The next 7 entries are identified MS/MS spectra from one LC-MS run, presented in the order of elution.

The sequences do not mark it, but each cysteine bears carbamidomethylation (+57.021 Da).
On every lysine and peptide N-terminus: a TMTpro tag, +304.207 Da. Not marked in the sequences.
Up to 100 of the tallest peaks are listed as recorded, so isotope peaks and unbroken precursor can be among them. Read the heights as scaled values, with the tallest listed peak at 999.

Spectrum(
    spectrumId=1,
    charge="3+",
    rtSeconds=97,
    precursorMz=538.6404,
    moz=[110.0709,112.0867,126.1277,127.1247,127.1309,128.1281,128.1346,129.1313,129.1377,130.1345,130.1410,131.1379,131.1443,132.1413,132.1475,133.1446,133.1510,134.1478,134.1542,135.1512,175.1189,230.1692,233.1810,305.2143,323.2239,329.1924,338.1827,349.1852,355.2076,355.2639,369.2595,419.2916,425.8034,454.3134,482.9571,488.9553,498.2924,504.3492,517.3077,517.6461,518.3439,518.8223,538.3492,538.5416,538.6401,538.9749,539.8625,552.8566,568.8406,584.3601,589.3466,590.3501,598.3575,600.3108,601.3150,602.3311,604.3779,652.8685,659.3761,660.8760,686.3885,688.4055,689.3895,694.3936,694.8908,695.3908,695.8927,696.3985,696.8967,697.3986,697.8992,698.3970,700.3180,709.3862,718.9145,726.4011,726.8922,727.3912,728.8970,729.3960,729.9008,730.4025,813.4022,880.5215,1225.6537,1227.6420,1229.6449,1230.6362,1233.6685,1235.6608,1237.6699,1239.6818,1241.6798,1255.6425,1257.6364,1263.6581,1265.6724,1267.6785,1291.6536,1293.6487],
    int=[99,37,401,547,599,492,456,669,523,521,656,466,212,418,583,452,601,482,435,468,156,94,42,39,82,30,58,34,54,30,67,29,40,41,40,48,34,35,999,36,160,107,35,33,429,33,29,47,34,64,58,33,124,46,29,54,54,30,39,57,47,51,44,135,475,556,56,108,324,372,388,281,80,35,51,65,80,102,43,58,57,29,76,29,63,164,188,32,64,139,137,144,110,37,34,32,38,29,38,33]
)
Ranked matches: {"KIGQCPM(ox)R": "90%"}
Chemical formula: C56[13C]14H122N16[15N]4O18S2
Mass error: -2.8 ppm
Measured neutral mass: 1612.899 Da
Marked peaks: imm. R-NH3 = 112.0867, reporter ion = 126.1277, reporter ion = 127.1247, reporter ion = 127.1309, reporter ion = 128.1281, reporter ion = 128.1346, reporter ion = 129.1313, reporter ion = 129.1377, reporter ion = 130.1345, reporter ion = 130.1410, reporter ion = 131.1379, reporter ion = 131.1443, reporter ion = 132.1413, reporter ion = 132.1475, reporter ion = 133.1446, reporter ion = 133.1510, reporter ion = 134.1478, reporter ion = 134.1542, reporter ion = 135.1512, y1 = 175.1189, cleaved tag = 305.2143, y3-CH4SO = 355.2076, b1²⁺ = 369.2595, b2²⁺ = 425.8034, b3²⁺ = 454.3134, parent-CH4SO³⁺ = 517.3077, parent-CH4SO³⁺ iso1 = 517.6461, b4²⁺ = 518.3439, parent³⁺ = 538.6401, parent³⁺ iso1 = 538.9749, b5-H2O²⁺ = 589.3466, b5²⁺ = 598.3575, y6-CH4SO = 700.3180, y7-CH4SO = 813.4022

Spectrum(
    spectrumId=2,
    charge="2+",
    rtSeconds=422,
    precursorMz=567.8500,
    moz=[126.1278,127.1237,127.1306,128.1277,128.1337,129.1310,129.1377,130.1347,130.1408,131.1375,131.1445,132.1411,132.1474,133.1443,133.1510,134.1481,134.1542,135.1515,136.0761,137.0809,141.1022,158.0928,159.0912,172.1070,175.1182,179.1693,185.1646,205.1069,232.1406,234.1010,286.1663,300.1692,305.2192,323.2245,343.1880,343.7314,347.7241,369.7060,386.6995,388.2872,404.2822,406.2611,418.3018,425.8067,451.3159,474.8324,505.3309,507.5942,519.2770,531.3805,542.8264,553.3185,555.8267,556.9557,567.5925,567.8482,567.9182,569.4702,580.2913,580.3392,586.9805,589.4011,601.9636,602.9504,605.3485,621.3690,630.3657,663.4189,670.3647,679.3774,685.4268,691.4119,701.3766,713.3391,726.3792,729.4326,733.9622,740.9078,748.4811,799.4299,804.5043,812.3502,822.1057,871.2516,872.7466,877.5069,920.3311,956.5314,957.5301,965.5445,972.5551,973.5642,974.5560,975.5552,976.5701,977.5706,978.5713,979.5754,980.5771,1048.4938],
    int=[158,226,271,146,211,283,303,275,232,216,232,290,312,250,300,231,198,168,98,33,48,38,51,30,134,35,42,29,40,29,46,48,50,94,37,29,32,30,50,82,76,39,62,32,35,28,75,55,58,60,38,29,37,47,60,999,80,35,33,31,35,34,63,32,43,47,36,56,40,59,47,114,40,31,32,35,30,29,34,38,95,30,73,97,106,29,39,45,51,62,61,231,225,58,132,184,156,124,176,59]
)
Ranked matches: {"TVWLVGR": "90%"}
Chemical formula: C47[13C]7H88N12[15N]2O12
Mass error: -2.4 ppm
Measured neutral mass: 1133.685 Da
Marked peaks: reporter ion = 126.1278, reporter ion = 127.1237, reporter ion = 127.1306, reporter ion = 128.1277, reporter ion = 128.1337, reporter ion = 129.1310, reporter ion = 129.1377, reporter ion = 130.1347, reporter ion = 130.1408, reporter ion = 131.1375, reporter ion = 131.1445, reporter ion = 132.1411, reporter ion = 132.1474, reporter ion = 133.1443, reporter ion = 133.1510, reporter ion = 134.1481, reporter ion = 134.1542, reporter ion = 135.1515, y1-NH3 = 158.0928, imm. W = 159.0912, y1 = 175.1182, y2 = 232.1406, b1 = 406.2611, b2 = 505.3309, parent²⁺ = 567.8482, y5 = 630.3657, a3 = 663.4189, b3 = 691.4119, y6 = 729.4326, b4 = 804.5043

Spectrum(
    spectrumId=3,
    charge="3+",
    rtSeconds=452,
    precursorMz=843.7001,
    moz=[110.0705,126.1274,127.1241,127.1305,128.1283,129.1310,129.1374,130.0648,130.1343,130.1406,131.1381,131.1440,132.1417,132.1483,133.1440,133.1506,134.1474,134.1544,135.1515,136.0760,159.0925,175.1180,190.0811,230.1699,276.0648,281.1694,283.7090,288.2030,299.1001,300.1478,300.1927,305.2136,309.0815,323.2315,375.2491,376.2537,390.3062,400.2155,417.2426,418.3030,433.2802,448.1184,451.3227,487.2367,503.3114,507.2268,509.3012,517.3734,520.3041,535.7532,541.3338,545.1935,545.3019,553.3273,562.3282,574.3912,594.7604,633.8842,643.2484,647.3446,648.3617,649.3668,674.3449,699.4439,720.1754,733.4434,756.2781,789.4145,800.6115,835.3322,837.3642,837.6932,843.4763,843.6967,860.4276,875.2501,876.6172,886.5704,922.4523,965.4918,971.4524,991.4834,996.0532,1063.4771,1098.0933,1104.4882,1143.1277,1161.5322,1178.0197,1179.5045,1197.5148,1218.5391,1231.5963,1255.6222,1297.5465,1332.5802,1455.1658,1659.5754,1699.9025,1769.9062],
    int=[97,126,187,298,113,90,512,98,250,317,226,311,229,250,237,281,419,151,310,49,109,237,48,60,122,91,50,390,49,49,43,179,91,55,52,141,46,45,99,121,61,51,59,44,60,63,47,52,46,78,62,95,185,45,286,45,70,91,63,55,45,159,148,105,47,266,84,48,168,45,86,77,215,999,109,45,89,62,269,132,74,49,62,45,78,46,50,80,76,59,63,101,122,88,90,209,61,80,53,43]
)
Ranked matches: {"AWSTGDCDNGGDEWEQEIR": "99%"}
Chemical formula: C99[13C]7H154N28[15N]2O40S
Mass error: -2.0 ppm
Measured neutral mass: 2528.078 Da
Marked peaks: reporter ion = 126.1274, reporter ion = 127.1241, reporter ion = 127.1305, reporter ion = 128.1283, reporter ion = 129.1310, reporter ion = 129.1374, reporter ion = 130.1343, reporter ion = 130.1406, reporter ion = 131.1381, reporter ion = 131.1440, reporter ion = 132.1417, reporter ion = 132.1483, reporter ion = 133.1440, reporter ion = 133.1506, reporter ion = 134.1474, reporter ion = 134.1544, reporter ion = 135.1515, imm. W = 159.0925, y1 = 175.1180, y2 = 288.2030, cleaved tag = 305.2136, b1 = 376.2537, y3-NH3 = 400.2155, y3 = 417.2426, y4 = 545.3019, b2 = 562.3282, b3 = 649.3668, y5 = 674.3449, b5-H2O = 789.4145, parent³⁺ = 843.6967, y6 = 860.4276, b6 = 922.4523, y7-H2O = 971.4524, y8 = 1104.4882, y9 = 1161.5322, b8-H2O = 1179.5045, b8 = 1197.5148, y10 = 1218.5391, y11 = 1332.5802

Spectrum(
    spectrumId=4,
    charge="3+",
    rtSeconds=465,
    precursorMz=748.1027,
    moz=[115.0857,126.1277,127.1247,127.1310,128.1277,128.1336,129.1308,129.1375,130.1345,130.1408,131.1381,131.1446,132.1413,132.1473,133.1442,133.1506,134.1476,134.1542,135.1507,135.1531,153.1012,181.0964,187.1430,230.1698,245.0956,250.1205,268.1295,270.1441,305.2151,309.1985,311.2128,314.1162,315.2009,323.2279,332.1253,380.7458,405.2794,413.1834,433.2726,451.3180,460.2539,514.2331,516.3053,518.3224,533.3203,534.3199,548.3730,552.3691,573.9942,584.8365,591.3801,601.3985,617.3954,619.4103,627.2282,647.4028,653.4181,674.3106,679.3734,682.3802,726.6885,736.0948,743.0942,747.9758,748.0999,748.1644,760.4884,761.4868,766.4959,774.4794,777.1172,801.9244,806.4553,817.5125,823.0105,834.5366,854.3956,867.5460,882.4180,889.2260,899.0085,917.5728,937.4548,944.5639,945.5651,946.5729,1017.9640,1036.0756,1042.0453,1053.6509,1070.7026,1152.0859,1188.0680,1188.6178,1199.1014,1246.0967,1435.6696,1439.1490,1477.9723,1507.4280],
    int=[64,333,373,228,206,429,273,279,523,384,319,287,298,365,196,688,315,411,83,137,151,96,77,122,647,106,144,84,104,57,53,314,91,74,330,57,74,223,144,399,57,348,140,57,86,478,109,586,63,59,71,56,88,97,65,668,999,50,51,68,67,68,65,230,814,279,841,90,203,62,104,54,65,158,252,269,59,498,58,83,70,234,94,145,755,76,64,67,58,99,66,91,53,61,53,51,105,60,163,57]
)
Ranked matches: {"QTIIGQPM(ox)SVTITTK": "99%"}
Chemical formula: C86[13C]14H174N20[15N]4O30S
Mass error: -1.6 ppm
Measured neutral mass: 2241.286 Da
Marked peaks: reporter ion = 126.1277, reporter ion = 127.1247, reporter ion = 127.1310, reporter ion = 128.1277, reporter ion = 128.1336, reporter ion = 129.1308, reporter ion = 129.1375, reporter ion = 130.1345, reporter ion = 130.1408, reporter ion = 131.1381, reporter ion = 131.1446, reporter ion = 132.1413, reporter ion = 132.1473, reporter ion = 133.1442, reporter ion = 133.1506, reporter ion = 134.1476, reporter ion = 134.1542, reporter ion = 135.1507, reporter ion = 135.1531, internal PM(ox) = 245.0956, cleaved tag = 305.2151, internal PM(ox)S-H2O = 314.1162, internal PM(ox)S = 332.1253, a1 = 405.2794, b1 = 433.2726, y1 = 451.3180, b2-H2O = 516.3053, y7-H2O²⁺ = 518.3224, b2 = 534.3199, y2 = 552.3691, a3 = 619.4103, b3 = 647.4028, y3 = 653.4181, parent³⁺ = 748.0999, b4 = 760.4884, b4 iso1 = 761.4868, y4 = 766.4959, b5 = 817.5125, y5 = 867.5460, a6 = 917.5728, b6 = 945.5651, b6 iso1 = 946.5729, y7 = 1053.6509

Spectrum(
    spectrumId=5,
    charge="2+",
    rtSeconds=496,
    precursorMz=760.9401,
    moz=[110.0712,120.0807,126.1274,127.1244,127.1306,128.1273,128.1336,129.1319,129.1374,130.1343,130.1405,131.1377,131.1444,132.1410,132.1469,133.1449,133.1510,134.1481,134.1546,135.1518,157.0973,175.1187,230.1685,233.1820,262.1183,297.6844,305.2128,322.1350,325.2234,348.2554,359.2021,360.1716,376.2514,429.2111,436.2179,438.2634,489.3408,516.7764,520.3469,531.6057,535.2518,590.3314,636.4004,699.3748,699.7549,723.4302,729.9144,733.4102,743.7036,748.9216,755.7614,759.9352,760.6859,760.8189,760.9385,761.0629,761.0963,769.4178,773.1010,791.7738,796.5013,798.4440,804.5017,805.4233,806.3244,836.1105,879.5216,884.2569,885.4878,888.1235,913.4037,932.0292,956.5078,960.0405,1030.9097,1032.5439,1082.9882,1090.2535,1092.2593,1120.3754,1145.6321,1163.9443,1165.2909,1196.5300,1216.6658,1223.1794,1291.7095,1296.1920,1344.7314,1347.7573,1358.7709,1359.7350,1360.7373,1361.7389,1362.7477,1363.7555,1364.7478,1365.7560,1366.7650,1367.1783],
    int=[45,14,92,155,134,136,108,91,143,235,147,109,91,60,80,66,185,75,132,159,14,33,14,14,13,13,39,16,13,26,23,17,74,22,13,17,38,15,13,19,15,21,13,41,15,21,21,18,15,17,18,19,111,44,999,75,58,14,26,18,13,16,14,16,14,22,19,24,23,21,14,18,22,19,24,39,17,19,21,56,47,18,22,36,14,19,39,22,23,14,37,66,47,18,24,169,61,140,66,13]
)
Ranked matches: {"AIFSVGPVSPSR": "99%"}
Chemical formula: C63[13C]7H114N16[15N]2O19
Mass error: -1.8 ppm
Measured neutral mass: 1519.866 Da
Marked peaks: imm. F = 120.0807, reporter ion = 126.1274, reporter ion = 127.1244, reporter ion = 127.1306, reporter ion = 128.1273, reporter ion = 128.1336, reporter ion = 129.1319, reporter ion = 129.1374, reporter ion = 130.1343, reporter ion = 130.1405, reporter ion = 131.1377, reporter ion = 131.1444, reporter ion = 132.1410, reporter ion = 132.1469, reporter ion = 133.1449, reporter ion = 133.1510, reporter ion = 134.1481, reporter ion = 134.1546, reporter ion = 135.1518, y1 = 175.1187, cleaved tag = 305.2128, a1 = 348.2554, y3 = 359.2021, b1 = 376.2514, y4-NH3 = 429.2111, b2 = 489.3408, y10²⁺ = 516.7764, b3 = 636.4004, y7 = 699.3748, b4 = 723.4302, parent²⁺ = 760.9385, y8 = 798.4440, b5-H2O = 804.5017, b6 = 879.5216, y9 = 885.4878, y10 = 1032.5439, y11 = 1145.6321

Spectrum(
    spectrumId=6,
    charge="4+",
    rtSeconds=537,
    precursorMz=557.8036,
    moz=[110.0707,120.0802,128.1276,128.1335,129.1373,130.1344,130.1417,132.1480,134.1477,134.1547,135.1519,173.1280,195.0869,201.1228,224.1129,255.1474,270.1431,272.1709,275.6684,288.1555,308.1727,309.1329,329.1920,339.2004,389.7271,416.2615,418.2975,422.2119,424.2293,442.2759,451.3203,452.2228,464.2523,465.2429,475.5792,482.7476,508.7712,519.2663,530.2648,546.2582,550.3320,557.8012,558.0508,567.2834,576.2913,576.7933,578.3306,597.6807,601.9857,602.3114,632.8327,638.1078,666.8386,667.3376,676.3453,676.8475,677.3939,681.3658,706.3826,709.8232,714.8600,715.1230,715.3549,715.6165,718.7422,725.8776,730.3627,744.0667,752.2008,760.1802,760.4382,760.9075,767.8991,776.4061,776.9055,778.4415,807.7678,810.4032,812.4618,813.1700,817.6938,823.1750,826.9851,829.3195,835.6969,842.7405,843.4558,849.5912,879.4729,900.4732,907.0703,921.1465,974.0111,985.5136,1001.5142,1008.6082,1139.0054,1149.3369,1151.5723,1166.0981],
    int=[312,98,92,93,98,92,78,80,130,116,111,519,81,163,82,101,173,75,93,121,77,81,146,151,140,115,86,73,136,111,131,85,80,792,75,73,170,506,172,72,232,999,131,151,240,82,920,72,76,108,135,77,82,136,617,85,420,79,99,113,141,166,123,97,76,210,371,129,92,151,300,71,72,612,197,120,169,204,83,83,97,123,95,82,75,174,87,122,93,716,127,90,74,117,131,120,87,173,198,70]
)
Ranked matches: {"CLVTVSIGGHGLGACLGPR": "99%"}
Chemical formula: C89[13C]7H163N27[15N]2O27S2
Mass error: -1.7 ppm
Measured neutral mass: 2227.185 Da
Marked peaks: imm. H = 110.0707, reporter ion = 128.1276, reporter ion = 128.1335, reporter ion = 129.1373, reporter ion = 130.1344, reporter ion = 130.1417, reporter ion = 132.1480, reporter ion = 134.1477, reporter ion = 134.1547, reporter ion = 135.1519, internal VT-CO = 173.1280, internal GH = 195.0869, internal VT = 201.1228, y2-NH3 = 255.1474, internal TVS-H2O = 270.1431, y2 = 272.1709, internal TVS = 288.1555, internal HGL = 308.1727, y3 = 329.1920, y4 = 442.2759, b1 = 465.2429, y10²⁺ = 519.2663, a2 = 550.3320, parent⁴⁺ = 557.8012, parent⁴⁺ iso1 = 558.0508, y12²⁺ = 576.2913, y12²⁺ iso1 = 576.7933, b2 = 578.3306, y5 = 602.3114, y13²⁺ = 632.8327, y14-H2O²⁺ = 667.3376, y14²⁺ = 676.3453, y14²⁺ iso1 = 676.8475, b3 = 677.3939, y15²⁺ = 725.8776, y7 = 730.3627, b4-H2O = 760.4382, y16-NH3²⁺ = 767.8991, y16²⁺ = 776.4061, y16²⁺ iso1 = 776.9055, b4 = 778.4415, y8 = 843.4558, y9 = 900.4732, y12 = 1151.5723

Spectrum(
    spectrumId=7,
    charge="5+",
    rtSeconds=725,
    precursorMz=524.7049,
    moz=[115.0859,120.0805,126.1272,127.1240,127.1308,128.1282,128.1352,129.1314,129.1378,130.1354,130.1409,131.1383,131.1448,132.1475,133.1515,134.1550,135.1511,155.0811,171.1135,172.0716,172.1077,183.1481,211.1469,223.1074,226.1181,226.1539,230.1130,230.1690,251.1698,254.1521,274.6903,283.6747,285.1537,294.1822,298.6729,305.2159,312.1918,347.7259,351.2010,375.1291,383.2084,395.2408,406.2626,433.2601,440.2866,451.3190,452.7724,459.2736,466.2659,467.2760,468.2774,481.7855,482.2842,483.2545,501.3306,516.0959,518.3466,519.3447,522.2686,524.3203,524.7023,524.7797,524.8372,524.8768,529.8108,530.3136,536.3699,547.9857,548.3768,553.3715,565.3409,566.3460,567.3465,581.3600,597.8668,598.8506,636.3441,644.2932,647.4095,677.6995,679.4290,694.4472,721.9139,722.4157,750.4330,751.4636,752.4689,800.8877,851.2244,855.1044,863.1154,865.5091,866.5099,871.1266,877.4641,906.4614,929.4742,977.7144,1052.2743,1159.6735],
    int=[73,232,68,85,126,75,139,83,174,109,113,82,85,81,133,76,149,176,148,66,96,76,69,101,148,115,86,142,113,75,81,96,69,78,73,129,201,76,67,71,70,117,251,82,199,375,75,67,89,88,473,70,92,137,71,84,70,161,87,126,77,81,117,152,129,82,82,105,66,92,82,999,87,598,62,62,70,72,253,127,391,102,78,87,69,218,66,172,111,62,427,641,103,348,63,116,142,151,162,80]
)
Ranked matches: {"YILGNPLTPGVTQGPQIDK": "99%"}
Chemical formula: C107[13C]14H197N25[15N]4O34
Mass error: -1.8 ppm
Measured neutral mass: 2618.488 Da
Marked peaks: reporter ion = 126.1272, reporter ion = 127.1240, reporter ion = 127.1308, reporter ion = 128.1282, reporter ion = 128.1352, reporter ion = 129.1314, reporter ion = 129.1378, reporter ion = 130.1354, reporter ion = 130.1409, reporter ion = 131.1383, reporter ion = 131.1448, reporter ion = 132.1475, reporter ion = 133.1515, reporter ion = 134.1550, reporter ion = 135.1511, y2²⁺ = 283.6747, internal LGN = 285.1537, internal PLT-H2O = 294.1822, cleaved tag = 305.2159, internal PLT = 312.1918, y4-H2O²⁺ = 395.2408, a1 = 440.2866, y1 = 451.3190, y5²⁺ = 452.7724, internal PLTPG = 466.2659, b1 = 468.2774, internal PGVTQ = 483.2545, parent⁵⁺ = 524.7023, a2 = 553.3715, y2 = 566.3460, y2 iso1 = 567.3465, b2 = 581.3600, y3 = 679.4290, b3 = 694.4472, y11²⁺ = 722.4157, b4 = 751.4636, b4 iso1 = 752.4689, b5 = 865.5091, b5 iso1 = 866.5099, b8-NH3 = 1159.6735

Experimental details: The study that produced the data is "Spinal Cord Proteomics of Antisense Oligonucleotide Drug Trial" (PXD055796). Sample: Homo sapiens. Proteolysis: trypsin. The instrument was Orbitrap Astral, and the fragmentation method was HCD.